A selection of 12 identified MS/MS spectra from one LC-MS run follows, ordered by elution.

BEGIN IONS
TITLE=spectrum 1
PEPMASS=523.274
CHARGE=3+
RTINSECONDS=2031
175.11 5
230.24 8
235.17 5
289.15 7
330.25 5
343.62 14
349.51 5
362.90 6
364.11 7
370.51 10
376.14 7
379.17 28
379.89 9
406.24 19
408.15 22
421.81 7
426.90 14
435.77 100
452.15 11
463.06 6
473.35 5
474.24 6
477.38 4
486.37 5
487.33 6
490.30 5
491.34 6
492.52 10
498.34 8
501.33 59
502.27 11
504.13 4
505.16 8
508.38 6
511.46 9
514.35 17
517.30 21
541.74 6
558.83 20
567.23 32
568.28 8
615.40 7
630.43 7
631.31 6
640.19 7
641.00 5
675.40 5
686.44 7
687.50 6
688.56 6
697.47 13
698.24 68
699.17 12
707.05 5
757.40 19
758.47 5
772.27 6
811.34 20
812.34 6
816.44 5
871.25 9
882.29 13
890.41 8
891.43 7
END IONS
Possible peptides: {"K(+229.16)QEAAIMDYNR": "strong"}
Explained intensity: 66%
Fragment annotation: 435.77 (b6++) | 698.24 (y5) | 501.33 (b7++) | 567.23 (y4) | 379.17 (b5++) | 517.30 (precursor-H2O+++) | 558.83 (b8++) | 811.34 (y6) | 757.40 (b5) | 406.24 (y6++) | 426.90 (b6-H2O++) | 343.62 (b4++) | 882.29 (y7) | 697.47 (b10++) | 699.17 (y5 M+1) | 452.15 (y3) | 568.28 (y4 M+1) | 686.44 (b4) | 289.15 (y2) | 615.40 (b3) | 812.34 (y6 M+1) | 541.74 (y9++) | 486.37 (b2) | 330.25 (a1) | 758.47 (b5 M+1) | 175.11 (y1) | 477.38 (y8++)

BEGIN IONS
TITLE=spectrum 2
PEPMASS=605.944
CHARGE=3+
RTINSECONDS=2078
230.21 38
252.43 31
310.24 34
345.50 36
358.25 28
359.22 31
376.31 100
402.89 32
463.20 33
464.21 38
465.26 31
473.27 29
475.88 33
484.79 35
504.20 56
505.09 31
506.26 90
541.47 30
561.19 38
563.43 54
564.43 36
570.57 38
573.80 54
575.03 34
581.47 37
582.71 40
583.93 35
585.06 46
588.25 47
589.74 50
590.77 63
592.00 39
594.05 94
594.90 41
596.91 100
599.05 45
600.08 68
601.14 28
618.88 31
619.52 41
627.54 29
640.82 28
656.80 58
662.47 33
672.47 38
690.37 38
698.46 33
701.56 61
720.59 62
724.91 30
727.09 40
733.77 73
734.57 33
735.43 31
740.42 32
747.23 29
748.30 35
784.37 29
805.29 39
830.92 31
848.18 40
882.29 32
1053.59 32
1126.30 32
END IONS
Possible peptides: {"WC(+57.02)GTTQNYDADQK(+229.16)": "very strong"}
Explained intensity: 27%
Fragment annotation: 376.31 (y1) | 506.26 (b8++) | 600.08 (precursor-H2O+++) | 720.59 (b12++) | 656.80 (b11++ or y9++) | 504.20 (y2) | 599.05 (b10++) | 848.18 (b7) | 805.29 (y5) | 690.37 (y4) | 484.79 (y6++) | 1126.30 (b9) | 541.47 (y7++) | 358.25 (y1-H2O)

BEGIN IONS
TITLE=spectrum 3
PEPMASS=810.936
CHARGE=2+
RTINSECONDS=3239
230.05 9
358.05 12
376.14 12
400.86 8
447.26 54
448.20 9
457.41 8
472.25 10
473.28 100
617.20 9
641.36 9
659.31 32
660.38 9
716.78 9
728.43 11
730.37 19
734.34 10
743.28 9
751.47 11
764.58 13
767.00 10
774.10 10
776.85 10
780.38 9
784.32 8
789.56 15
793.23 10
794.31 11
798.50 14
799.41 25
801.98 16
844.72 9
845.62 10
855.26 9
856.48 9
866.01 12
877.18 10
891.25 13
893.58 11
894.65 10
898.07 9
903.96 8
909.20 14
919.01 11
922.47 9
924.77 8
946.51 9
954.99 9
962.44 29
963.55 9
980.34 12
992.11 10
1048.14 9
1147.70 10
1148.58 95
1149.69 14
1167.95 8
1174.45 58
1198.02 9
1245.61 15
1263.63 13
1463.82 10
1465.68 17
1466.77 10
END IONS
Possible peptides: {"(+229.16)-QDPASYAPDAK(+229.16)": "very strong"}
Explained intensity: 55%
Fragment annotation: 473.28 (b2) | 1148.58 (y9) | 1174.45 (b9) | 447.26 (y2) | 659.31 (y4) | 962.44 (b7) | 730.37 (y5) | 801.98 (precursor-H2O++) | 1245.61 (b10) | 1149.69 (y9 M+1) | 1263.63 (y10) | 891.25 (b6) | 376.14 (y1) | 980.34 (y7) | 358.05 (b1) | 893.58 (y6) | 728.43 (b5) | 963.55 (b7 M+1) | 660.38 (y4 M+1) | 641.36 (b4) | 448.20 (y2 M+1)

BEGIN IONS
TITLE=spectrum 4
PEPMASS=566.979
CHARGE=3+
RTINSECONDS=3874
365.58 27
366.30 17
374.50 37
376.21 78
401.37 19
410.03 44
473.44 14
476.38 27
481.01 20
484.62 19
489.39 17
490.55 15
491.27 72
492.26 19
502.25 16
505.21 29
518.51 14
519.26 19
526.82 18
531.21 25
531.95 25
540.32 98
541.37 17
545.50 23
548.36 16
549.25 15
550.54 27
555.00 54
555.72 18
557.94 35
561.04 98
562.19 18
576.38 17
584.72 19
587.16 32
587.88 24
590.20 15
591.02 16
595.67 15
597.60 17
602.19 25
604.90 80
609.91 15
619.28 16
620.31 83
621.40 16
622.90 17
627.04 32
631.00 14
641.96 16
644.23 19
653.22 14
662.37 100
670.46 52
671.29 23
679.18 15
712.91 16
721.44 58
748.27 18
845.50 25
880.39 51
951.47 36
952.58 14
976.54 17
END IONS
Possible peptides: {"SGLTSLHLAAQEDK(+229.16)": "very strong"}
Explained intensity: 45%
Fragment annotation: 662.37 (b13++) | 540.32 (b11++) | 561.04 (precursor-H2O+++) | 620.31 (y3) | 604.90 (b12++) | 376.21 (y1) | 491.27 (y2) | 721.44 (y11++) | 880.39 (b9) | 951.47 (b10) | 476.38 (b10++) | 492.26 (y2 M+1) | 748.27 (y4) | 621.40 (y3 M+1) | 502.25 (y7++) | 952.58 (b10 M+1)

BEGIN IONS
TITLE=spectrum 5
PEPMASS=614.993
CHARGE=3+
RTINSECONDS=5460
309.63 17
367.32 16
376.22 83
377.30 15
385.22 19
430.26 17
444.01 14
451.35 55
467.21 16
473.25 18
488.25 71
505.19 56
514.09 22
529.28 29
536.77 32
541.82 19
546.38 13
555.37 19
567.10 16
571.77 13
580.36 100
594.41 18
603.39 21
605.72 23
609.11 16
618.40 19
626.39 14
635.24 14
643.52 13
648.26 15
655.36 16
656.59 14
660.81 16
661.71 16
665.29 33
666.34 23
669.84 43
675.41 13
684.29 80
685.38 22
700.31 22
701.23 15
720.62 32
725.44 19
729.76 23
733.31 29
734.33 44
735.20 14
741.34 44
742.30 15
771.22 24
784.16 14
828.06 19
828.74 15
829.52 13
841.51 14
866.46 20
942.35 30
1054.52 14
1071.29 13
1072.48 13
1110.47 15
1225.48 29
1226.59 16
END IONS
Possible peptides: {"TSPVEGLSGNPADLEK(+229.16)": "very strong"}
Explained intensity: 57%
Fragment annotation: 580.36 (y9++) | 376.22 (y1) | 684.29 (b7) | 505.19 (y2) | 451.35 (y6++) | 734.33 (b15++) | 669.84 (b14++) | 665.29 (y11++) | 536.77 (y8++) | 942.35 (b10) | 733.31 (y4) | 1225.48 (b13) | 771.22 (b8) | 729.76 (y12++) | 685.38 (b7 M+1) | 514.09 (b5) | 618.40 (y3) | 828.06 (y14++) | 725.44 (b15-H2O++) | 385.22 (b4) | 309.63 (y3++) | 609.11 (precursor-H2O+++) | 367.32 (y4++) | 660.81 (b14-H2O++) | 1226.59 (b13 M+1) | 1110.47 (b12) | 377.30 (y1 M+1) | 1072.48 (y8)

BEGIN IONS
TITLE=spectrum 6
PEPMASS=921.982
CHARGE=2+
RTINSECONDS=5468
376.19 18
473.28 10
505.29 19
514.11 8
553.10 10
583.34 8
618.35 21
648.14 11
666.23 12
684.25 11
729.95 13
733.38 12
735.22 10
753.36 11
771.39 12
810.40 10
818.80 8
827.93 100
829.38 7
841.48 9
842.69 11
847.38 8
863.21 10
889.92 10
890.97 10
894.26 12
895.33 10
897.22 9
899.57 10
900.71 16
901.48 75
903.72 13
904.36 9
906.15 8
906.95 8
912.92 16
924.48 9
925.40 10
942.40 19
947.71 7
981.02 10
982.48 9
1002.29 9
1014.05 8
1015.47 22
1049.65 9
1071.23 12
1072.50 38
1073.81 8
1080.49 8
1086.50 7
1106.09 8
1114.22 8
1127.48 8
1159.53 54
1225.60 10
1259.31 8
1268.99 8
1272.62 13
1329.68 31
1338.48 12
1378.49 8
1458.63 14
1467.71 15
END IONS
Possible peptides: {"TSPVEGLSGNPADLEK(+229.16)": "very strong"}
Explained intensity: 63%
Fragment annotation: 827.93 (y14++) | 901.48 (y6) | 1159.53 (y9) | 1072.50 (y8) | 1329.68 (y11) | 1015.47 (y7) | 618.35 (y3) | 942.40 (b10) | 505.29 (y2) | 376.19 (y1) | 912.92 (precursor-H2O++) | 1467.71 (b15) | 1458.63 (y12) | 729.95 (y12++) | 1272.62 (y10) | 733.38 (y4) | 771.39 (b8) | 1338.48 (b14) | 666.23 (b7-H2O) | 753.36 (b8-H2O) | 684.25 (b7) | 925.40 (b10-NH3) | 1225.60 (b13) | 810.40 (b9-H2O) | 553.10 (b6-H2O) | 514.11 (b5)

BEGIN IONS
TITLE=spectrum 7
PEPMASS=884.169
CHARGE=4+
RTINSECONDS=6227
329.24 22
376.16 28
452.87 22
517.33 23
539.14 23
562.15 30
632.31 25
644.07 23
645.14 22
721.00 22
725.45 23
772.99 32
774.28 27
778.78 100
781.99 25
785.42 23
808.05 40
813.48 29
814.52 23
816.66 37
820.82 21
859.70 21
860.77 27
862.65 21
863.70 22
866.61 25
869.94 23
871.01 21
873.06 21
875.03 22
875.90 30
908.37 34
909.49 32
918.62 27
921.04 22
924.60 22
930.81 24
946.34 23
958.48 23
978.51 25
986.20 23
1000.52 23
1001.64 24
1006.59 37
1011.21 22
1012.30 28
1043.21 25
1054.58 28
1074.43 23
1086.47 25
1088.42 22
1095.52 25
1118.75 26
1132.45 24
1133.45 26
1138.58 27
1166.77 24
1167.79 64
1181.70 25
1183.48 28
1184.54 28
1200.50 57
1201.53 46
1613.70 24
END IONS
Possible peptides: {"(+229.16)-VGEEQGQENPPDHDPIHDQSWYLDQTLR at M+1": "strong"}
Explained intensity: 33%
Fragment annotation: 778.78 (y19+++) | 1200.50 (b9) | 1201.53 (b9 M+1) | 816.66 (y20+++) | 1006.59 (b24+++ or y25+++) | 908.37 (y7) | 875.90 (b21+++) | 1012.30 (y16++) | 1183.48 (b9-NH3) | 1118.75 (y18++) | 1086.47 (b8) | 1181.70 (y9) | 632.31 (y5) | 517.33 (y4) | 329.24 (b1) | 921.04 (b15-H2O++ or y23+++) | 859.70 (y21+++)

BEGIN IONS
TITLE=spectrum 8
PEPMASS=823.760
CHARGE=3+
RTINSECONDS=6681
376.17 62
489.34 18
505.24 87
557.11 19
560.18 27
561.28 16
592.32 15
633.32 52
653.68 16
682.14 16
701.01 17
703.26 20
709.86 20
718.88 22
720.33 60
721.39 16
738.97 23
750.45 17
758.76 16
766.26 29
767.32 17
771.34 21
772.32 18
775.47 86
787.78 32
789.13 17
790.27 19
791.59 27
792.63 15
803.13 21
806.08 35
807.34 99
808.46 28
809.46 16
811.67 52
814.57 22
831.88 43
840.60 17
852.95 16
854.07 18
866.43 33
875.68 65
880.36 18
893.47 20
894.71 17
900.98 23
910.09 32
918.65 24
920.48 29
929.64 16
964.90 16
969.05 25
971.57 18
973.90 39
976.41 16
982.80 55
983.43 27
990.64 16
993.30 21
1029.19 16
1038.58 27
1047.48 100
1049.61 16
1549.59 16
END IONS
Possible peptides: {"EGLDISHLQGQEELLSSQEK(+229.16)": "very strong"}
Explained intensity: 58%
Fragment annotation: 1047.48 (b19++) | 807.34 (y5) | 505.24 (y2) | 775.47 (b14++) | 875.68 (b16++) | 376.17 (y1) | 720.33 (y4) | 982.80 (b18++) | 633.32 (y3) | 831.88 (b15++) | 973.90 (b18-H2O++) | 866.43 (b16-H2O++) | 910.09 (b17-H2O++) | 766.26 (b14-H2O++) | 920.48 (y6) | 808.46 (y5 M+1) | 1038.58 (b19-H2O++) | 738.97 (y11++) | 718.88 (b13++) | 993.30 (b9) | 803.13 (y12++) | 971.57 (y15++) | 976.41 (b9-NH3) | 721.39 (y4 M+1) | 1549.59 (b14)

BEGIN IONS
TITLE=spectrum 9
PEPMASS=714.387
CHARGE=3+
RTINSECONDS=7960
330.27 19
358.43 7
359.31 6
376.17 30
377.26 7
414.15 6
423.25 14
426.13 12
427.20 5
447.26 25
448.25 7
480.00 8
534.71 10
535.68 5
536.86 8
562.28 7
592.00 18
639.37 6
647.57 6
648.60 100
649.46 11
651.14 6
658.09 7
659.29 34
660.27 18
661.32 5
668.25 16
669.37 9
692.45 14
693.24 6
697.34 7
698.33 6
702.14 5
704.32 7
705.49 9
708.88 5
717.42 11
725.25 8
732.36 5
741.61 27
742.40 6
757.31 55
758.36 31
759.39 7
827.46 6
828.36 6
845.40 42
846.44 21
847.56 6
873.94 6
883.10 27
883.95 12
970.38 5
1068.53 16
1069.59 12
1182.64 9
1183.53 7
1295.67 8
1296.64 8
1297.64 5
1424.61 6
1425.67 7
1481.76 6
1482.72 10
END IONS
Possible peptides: {"(+229.16)-VDVDVPDVNIEGPDAK(+229.16) at M+1": "strong"}
Explained intensity: 76%
Fragment annotation: 648.60 (b10++) | 757.31 (b5) | 845.40 (y6) | 659.29 (y4) | 758.36 (b5 M+1) | 376.17 (y1) | 883.10 (b15++) | 741.61 (b12++ or y12++) | 447.26 (y2) | 846.44 (y6 M+1) | 330.27 (y4++) | 592.00 (b9++) | 660.27 (y4 M+1) | 1068.53 (b8) | 423.25 (y6++) | 692.45 (y11++) | 1069.59 (b8 M+1) | 426.13 (b2-H2O) | 1482.72 (y12) | 534.71 (b8++) | 1182.64 (b9) | 480.00 (y7++) | 1295.67 (b10) | 1296.64 (b10 M+1) | 536.86 (y8++) | 377.26 (y1 M+1) | 562.28 (y3) | 448.25 (y2 M+1) | 1183.53 (b9 M+1) | 827.46 (y6-H2O) | 1424.61 (b11) | 1481.76 (b12) | 639.37 (b10-H2O++) | 873.94 (b15-H2O++) | 732.36 (b12-H2O++)

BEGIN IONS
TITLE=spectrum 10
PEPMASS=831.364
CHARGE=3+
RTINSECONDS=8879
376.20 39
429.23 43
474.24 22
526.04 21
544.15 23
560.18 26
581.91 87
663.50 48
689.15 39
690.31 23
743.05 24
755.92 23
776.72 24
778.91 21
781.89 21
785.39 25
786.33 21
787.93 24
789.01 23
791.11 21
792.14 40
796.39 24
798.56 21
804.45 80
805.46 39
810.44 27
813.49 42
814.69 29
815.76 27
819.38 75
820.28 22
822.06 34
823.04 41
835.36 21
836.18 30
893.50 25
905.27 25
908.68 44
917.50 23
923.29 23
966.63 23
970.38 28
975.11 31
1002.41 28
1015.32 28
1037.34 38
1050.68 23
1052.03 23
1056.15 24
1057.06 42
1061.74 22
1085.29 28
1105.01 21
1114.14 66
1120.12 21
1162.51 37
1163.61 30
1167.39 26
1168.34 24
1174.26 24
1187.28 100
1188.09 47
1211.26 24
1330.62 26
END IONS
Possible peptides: {"(+229.16)-AQPYDPNFYDETYDYGGFT": "very strong"}
Explained intensity: 36%
Fragment annotation: 1187.28 (b18++) | 804.45 (b5) | 663.50 (b9++) | 429.23 (b2) | 805.46 (b5 M+1) | 689.15 (b4) | 1162.51 (b8) | 822.06 (y7) | 975.11 (b14++) | 1163.61 (b8 M+1) | 1015.32 (b7) | 1085.29 (b16++) | 1167.39 (y10) | 785.39 (b11++) | 905.27 (y8-H2O) | 1168.34 (y10 M+1) | 923.29 (y8) | 917.50 (b13++) | 544.15 (y5) | 690.31 (b4 M+1) | 526.04 (b3 or y5-H2O)

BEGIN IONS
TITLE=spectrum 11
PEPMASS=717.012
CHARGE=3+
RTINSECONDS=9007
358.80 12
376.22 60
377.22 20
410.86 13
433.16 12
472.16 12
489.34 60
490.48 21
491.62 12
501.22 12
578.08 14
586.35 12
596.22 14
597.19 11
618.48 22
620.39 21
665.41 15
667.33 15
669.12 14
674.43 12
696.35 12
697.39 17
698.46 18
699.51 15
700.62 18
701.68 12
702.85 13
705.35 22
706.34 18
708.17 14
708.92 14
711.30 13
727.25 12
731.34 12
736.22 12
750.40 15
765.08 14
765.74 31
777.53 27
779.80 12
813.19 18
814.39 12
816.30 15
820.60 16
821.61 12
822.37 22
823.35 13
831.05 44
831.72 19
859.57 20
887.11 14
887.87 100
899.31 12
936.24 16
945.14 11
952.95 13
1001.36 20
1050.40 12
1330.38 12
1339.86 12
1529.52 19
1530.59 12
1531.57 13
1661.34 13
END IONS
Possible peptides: {"DSTEYTGPESYVAEMIK(+229.16)": "very strong"}
Explained intensity: 48%
Fragment annotation: 887.87 (b16++) | 376.22 (y1) | 489.34 (y2) | 831.05 (b15++) | 765.74 (b14++) | 777.53 (y12++) | 620.39 (y3) | 490.48 (y2 M+1) | 377.22 (y1 M+1) | 1529.52 (b14) | 698.46 (y10++) | 697.39 (b6) | 820.60 (y5) | 665.41 (b12++) | 596.22 (b5) | 711.30 (precursor-H2O+++) | 410.86 (y5++) | 1530.59 (b14 M+1) | 433.16 (b4) | 731.34 (y4-H2O) | 727.25 (y11++) | 736.22 (b7-H2O)

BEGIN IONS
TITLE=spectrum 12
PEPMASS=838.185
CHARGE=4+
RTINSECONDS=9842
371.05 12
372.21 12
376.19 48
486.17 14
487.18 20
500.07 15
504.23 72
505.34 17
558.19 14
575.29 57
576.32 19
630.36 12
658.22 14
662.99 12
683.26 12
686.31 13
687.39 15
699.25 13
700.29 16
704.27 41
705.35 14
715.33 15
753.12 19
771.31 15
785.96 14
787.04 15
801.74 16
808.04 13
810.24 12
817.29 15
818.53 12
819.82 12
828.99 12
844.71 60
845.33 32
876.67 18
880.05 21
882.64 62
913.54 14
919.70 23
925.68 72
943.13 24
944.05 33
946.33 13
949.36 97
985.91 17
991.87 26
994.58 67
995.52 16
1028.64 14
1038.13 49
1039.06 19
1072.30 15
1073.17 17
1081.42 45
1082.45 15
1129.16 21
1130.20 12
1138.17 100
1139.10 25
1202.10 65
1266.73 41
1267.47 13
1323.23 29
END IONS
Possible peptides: {"(+229.16)-TSEVQELQNDLDRETSSLQELEAQK(+229.16) at M+1": "strong"}
Explained intensity: 48%
Fragment annotation: 1138.17 (b18++) | 504.23 (y2) | 994.58 (b15++) | 1202.10 (b19++) | 575.29 (y3) | 1038.13 (b16++) | 376.19 (y1) | 1081.42 (b17++) | 704.27 (y4) | 1266.73 (b20++) | 944.05 (b14++) | 1323.23 (b21++) | 1129.16 (b18-H2O++) | 487.18 (y2-NH3) | 576.32 (y3 M+1) | 505.34 (y2 M+1) | 817.29 (y5) | 687.39 (y4-NH3 or b10++) | 705.35 (y4 M+1) | 486.17 (y2-H2O) | 558.19 (y3-NH3) | 946.33 (y6) | 686.31 (y4-H2O)

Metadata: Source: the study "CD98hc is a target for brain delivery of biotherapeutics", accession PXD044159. Taxonomy: Homo sapiens. Proteins were subjected to digestion with trypsin. MS instrument: Orbitrap Fusion | fragmentation: CID. Expect fragment mass errors of up to 0.5 m/z.